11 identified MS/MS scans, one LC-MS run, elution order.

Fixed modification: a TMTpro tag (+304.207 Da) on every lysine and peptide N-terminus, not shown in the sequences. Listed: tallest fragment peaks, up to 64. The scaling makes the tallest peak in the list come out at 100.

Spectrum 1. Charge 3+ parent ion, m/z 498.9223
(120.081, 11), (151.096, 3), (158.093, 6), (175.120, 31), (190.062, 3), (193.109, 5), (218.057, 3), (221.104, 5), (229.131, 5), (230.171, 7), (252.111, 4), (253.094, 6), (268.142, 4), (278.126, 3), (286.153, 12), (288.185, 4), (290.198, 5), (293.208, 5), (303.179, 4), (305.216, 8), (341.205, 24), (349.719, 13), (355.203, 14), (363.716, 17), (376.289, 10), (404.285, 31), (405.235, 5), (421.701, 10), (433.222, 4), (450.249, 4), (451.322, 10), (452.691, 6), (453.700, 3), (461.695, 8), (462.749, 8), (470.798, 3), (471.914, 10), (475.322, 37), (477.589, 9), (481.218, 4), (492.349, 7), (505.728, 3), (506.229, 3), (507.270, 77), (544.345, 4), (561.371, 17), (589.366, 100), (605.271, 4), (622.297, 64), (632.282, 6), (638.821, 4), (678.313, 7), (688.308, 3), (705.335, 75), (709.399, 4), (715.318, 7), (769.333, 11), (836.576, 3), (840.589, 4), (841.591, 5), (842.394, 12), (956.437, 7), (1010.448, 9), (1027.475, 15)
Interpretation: VANHM[Oxidation]DGFQR (prob. 99%)
Fragment assignments:
120.08 → F immonium
158.09 → y1-NH3
175.12 → y1
252.11 → NH internal
286.15 → y2-NH3
303.18 → y2
305.22 → intact tag
355.20 → b4-NH3²⁺
363.72 → b4²⁺
376.29 → a1
404.29 → b1
421.70 → y7-CH4SO²⁺
433.22 → y3-NH3
450.25 → y3
453.70 → y7²⁺
475.32 → b2
477.59 → p-CH4SO³⁺
507.27 → y4
561.37 → a3
589.37 → b3
605.27 → y5-NH3
622.30 → y5
705.34 → y6-CH4SO
709.40 → b4-NH3
769.33 → y6
842.39 → y7-CH4SO
956.44 → y8-CH4SO
1027.48 → y9-CH4SO

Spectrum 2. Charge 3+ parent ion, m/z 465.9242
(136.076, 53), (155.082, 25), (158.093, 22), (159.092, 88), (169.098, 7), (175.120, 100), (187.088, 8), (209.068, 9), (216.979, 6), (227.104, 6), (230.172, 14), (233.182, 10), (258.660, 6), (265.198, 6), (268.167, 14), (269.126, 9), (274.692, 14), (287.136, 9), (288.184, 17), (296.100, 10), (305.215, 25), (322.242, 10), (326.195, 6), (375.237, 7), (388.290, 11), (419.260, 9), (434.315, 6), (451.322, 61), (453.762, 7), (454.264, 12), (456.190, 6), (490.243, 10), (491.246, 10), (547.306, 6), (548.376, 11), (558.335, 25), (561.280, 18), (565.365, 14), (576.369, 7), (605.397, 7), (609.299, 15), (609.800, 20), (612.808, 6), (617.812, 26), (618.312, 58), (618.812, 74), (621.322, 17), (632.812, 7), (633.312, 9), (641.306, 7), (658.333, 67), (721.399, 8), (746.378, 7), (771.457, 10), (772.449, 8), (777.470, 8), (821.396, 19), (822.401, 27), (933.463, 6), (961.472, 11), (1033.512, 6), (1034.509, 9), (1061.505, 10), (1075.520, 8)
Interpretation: NRYPAWER (prob. 99%)
Fragment assignments:
136.08 → Y immonium
158.09 → y1-NH3
159.09 → W immonium
175.12 → y1
287.14 → y2-NH3
288.18 → b2²⁺
305.22 → intact tag
419.26 → b1
453.76 → b5²⁺
490.24 → y3
558.34 → b2-NH3
561.28 → y4
641.31 → y5-NH3
658.33 → y5
721.40 → b3-NH3
821.40 → y6

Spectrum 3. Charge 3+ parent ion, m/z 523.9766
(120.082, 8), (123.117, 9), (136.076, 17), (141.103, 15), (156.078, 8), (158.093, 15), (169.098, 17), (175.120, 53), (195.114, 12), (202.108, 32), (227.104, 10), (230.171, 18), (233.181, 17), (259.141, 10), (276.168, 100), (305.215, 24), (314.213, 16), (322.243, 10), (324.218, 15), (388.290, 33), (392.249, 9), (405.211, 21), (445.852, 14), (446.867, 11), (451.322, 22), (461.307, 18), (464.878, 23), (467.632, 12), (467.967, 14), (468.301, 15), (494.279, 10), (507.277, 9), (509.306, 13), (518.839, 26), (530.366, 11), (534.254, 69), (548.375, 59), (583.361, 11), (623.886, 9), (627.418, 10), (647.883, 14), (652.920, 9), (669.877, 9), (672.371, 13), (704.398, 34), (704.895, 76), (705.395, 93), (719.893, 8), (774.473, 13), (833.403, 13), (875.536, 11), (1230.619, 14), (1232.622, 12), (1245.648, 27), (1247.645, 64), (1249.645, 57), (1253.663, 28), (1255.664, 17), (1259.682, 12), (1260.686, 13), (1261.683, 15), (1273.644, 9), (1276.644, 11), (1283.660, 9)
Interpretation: KALDEETR (prob. 99%)
Fragment assignments:
158.09 → y1-NH3
175.12 → y1
259.14 → y2-NH3
276.17 → y2
305.22 → intact tag
405.21 → y3
518.84 → b4²⁺
534.25 → y4
583.36 → b5²⁺
647.88 → b6²⁺
833.40 → y7

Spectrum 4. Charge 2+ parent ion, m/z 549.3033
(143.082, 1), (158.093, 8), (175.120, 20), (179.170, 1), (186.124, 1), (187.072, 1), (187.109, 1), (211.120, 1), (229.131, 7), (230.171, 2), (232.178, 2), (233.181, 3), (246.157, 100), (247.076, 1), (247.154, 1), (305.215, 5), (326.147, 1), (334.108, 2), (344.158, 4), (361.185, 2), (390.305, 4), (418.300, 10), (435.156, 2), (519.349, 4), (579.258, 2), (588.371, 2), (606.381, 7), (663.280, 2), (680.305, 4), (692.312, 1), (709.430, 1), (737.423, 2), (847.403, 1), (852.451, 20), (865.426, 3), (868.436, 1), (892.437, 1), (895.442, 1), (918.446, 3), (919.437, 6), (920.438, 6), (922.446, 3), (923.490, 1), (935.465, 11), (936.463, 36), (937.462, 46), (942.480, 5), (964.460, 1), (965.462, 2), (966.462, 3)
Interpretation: ITSMDAR (prob. 99%)
Fragment assignments:
158.09 → y1-NH3
175.12 → y1
187.07 → DA internal
229.13 → y2-NH3
246.16 → y2
247.08 → MD internal
305.22 → intact tag
334.11 → SMD internal
344.16 → y3-NH3
361.19 → y3
390.31 → a1
418.30 → b1
435.16 → TSMD internal
519.35 → b2
579.26 → y5
588.37 → b3-H2O
606.38 → b3
663.28 → y6-NH3
680.31 → y6
709.43 → a4
737.42 → b4
852.45 → b5
923.49 → b6

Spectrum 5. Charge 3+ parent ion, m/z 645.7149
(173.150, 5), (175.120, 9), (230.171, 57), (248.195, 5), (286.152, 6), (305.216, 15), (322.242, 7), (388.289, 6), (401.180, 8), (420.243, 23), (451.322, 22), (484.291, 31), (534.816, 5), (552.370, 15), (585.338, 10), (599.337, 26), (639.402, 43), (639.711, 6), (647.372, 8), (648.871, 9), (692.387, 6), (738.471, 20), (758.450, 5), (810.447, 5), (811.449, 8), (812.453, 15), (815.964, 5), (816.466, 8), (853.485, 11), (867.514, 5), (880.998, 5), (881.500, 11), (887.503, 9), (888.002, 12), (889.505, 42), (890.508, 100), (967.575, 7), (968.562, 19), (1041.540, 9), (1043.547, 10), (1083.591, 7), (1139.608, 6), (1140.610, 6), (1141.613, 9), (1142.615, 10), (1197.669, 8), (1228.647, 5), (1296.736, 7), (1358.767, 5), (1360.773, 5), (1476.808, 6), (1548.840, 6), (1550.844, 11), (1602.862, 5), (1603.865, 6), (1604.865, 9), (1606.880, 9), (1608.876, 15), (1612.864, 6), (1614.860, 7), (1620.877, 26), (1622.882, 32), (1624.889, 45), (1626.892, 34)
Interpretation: DKDTEVSTK (prob. 99%)
Fragment assignments:
305.22 → intact tag
420.24 → b1
451.32 → y1
484.29 → b3²⁺
534.82 → b4²⁺
552.37 → y2
599.34 → b5²⁺
639.40 → y3
639.71 → p-H2O³⁺
648.87 → b6²⁺
692.39 → b7²⁺
738.47 → y4
758.45 → y8²⁺
867.51 → y5
967.58 → b3
968.56 → y6
1083.59 → y7
1197.67 → b5
1296.74 → b6

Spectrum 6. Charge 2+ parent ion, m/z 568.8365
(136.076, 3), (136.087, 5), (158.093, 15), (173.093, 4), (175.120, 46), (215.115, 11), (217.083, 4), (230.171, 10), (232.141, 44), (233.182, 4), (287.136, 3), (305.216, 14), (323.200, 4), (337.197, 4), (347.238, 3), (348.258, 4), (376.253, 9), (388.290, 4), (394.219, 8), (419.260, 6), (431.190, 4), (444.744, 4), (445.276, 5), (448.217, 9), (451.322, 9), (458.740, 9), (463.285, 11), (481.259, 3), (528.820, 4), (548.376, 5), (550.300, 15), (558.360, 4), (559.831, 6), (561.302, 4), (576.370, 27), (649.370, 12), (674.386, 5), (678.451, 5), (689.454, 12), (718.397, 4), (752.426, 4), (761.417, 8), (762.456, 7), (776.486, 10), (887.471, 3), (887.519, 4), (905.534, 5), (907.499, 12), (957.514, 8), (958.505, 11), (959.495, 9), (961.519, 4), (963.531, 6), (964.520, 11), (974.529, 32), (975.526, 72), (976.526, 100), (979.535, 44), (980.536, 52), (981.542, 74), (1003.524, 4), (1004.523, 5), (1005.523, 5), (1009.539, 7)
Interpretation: ASLISEGR (prob. 99%)
Fragment assignments:
158.09 → y1-NH3
175.12 → y1
215.12 → y2-NH3
232.14 → y2
305.22 → intact tag
348.26 → a1
376.25 → b1
431.19 → y4-NH3
445.28 → b2-H2O
448.22 → y4
463.29 → b2
548.38 → a3
558.36 → b3-H2O
559.83 → p-H2O²⁺
561.30 → y5
576.37 → b3
674.39 → y6
689.45 → b4
761.42 → y7
776.49 → b5
887.52 → b6-H2O
905.53 → b6

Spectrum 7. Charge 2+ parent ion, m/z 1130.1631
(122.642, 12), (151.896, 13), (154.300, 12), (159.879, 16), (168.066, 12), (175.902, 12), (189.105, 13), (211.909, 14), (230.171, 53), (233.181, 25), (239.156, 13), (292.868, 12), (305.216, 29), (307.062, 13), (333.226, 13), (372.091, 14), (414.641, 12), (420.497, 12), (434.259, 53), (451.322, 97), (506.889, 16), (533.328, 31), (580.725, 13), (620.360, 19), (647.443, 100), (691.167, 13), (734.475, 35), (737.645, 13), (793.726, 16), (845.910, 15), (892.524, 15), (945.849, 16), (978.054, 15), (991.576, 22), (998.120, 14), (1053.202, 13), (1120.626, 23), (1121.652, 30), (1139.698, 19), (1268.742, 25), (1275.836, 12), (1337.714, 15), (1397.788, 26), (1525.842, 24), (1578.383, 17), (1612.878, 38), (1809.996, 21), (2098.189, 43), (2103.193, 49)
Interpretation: EVSSKEEQSPVK (prob. 99%)
Fragment assignments:
305.22 → intact tag
434.26 → b1
451.32 → y1
533.33 → b2
620.36 → b3
647.44 → y3
734.48 → y4
991.58 → y6
1120.63 → y7
1121.65 → p-NH3²⁺
1139.70 → b5
1268.74 → b6
1397.79 → b7
1525.84 → b8
1612.88 → b9

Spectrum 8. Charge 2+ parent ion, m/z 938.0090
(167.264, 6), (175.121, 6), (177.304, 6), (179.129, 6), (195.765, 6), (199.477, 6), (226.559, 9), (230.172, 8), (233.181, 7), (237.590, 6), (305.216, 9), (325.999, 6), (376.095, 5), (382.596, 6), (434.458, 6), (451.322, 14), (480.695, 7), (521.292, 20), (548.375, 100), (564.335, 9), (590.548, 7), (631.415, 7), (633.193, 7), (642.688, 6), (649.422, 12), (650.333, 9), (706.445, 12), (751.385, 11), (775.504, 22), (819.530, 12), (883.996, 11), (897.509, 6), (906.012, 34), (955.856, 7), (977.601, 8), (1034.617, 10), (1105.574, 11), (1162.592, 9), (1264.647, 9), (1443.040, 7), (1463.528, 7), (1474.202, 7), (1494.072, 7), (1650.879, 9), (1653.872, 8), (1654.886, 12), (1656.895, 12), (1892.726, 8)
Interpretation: TDETM[Oxidation]GTLGTPK (prob. 99%)
Fragment assignments:
305.22 → intact tag
451.32 → y1
521.29 → b2
548.38 → y2
631.42 → y3-H2O
649.42 → y3
650.33 → b3
706.45 → y4
751.39 → b4
819.53 → y5
906.01 → p-CH4SO²⁺
977.60 → y7
1105.57 → b8-CH4SO
1162.59 → b9-CH4SO

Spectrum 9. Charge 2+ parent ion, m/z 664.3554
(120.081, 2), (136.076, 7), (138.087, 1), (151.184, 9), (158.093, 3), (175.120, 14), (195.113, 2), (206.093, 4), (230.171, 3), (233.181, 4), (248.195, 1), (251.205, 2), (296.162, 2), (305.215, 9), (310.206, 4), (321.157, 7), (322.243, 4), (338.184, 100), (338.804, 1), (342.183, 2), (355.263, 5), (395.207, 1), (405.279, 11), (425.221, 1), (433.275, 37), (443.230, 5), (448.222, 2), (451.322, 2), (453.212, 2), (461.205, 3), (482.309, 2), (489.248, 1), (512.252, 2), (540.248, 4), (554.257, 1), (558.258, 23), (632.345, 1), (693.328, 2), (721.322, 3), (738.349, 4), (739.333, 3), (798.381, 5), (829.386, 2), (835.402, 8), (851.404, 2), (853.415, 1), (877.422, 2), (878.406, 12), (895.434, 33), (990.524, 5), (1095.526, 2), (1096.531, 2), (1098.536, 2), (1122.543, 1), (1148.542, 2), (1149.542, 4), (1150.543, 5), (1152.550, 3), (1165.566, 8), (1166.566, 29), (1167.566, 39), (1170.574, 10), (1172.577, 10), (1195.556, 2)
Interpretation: QPPFTDYR (prob. 98%)
Fragment assignments:
120.08 → F immonium
136.08 → Y immonium
158.09 → y1-NH3
175.12 → y1
195.11 → PP internal
305.22 → intact tag
321.16 → y2-NH3
338.18 → y2
342.18 → PPF internal
405.28 → a1
433.28 → b1
443.23 → PPFT internal
448.22 → y7²⁺
453.21 → y3
461.21 → PFTD internal
554.26 → y4
558.26 → PPFTD internal
721.32 → PPFTDY internal
798.38 → y6
877.42 → y7-H2O
878.41 → y7-NH3
895.43 → y7
990.52 → b6

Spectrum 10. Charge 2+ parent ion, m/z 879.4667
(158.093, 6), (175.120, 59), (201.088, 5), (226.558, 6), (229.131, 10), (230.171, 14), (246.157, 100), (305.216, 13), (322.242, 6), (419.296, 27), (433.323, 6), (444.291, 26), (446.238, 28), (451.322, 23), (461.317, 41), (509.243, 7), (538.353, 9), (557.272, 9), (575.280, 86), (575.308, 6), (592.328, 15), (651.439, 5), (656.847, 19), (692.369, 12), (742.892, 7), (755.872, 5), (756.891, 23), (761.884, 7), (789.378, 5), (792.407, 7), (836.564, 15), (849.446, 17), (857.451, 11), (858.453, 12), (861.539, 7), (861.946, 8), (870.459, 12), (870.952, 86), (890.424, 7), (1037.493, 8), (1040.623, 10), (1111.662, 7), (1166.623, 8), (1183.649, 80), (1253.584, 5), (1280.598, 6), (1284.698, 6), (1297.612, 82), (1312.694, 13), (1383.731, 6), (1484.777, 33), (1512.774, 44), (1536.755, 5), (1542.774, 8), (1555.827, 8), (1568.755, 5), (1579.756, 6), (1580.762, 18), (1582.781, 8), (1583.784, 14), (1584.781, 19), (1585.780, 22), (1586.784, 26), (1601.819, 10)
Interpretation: RPYFTVDEAEAR (prob. 99%)
Fragment assignments:
158.09 → y1-NH3
175.12 → y1
201.09 → EA internal
229.13 → y2-NH3
246.16 → y2
305.22 → intact tag
433.32 → a1
446.24 → y4
461.32 → b1
509.24 → PYFT internal
557.27 → y5-H2O
575.28 → y5
592.33 → b7²⁺
656.85 → b8²⁺
692.37 → b9²⁺
756.89 → b10²⁺
789.38 → y7
792.41 → b11²⁺
870.46 → p-H2O²⁺
870.95 → p-NH3²⁺
890.42 → y8
1037.49 → y9
1166.62 → b7-NH3
1183.65 → b7
1284.70 → a8
1297.61 → y11
1312.69 → b8
1383.73 → b9
1484.78 → a10
1512.77 → b10

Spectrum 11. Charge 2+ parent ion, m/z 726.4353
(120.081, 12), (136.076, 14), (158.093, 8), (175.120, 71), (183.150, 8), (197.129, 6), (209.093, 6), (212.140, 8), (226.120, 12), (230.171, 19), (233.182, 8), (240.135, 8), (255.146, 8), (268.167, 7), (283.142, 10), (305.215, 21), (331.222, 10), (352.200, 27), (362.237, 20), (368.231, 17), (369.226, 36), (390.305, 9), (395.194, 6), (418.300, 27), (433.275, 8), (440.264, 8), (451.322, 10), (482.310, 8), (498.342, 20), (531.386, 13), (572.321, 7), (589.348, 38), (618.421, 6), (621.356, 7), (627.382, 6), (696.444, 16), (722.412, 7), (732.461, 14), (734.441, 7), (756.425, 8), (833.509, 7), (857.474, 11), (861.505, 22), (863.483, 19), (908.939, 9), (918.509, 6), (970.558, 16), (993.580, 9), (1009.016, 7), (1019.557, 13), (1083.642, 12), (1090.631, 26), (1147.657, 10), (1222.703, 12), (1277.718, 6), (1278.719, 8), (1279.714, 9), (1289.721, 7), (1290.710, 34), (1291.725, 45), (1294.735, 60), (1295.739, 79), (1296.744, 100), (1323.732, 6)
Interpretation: GPPAETLLPPR (prob. 99%)
Fragment assignments:
158.09 → y1-NH3
175.12 → y1
255.15 → y2-NH3
305.22 → intact tag
352.20 → y3-NH3
362.24 → b1
369.23 → y3
395.19 → PPAE internal
482.31 → y4
627.38 → b4
696.44 → y6
756.43 → b5
857.47 → b6
970.56 → b7
993.58 → y9
1083.64 → b8
1090.63 → y10

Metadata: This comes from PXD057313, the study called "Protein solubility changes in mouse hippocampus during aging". Sample from Mus musculus. Sample details: run type: fraction series; material: hippocampus; fraction: 40. Digestion: trypsin. Instrument = Orbitrap Exploris 480; fragmentation = HCD.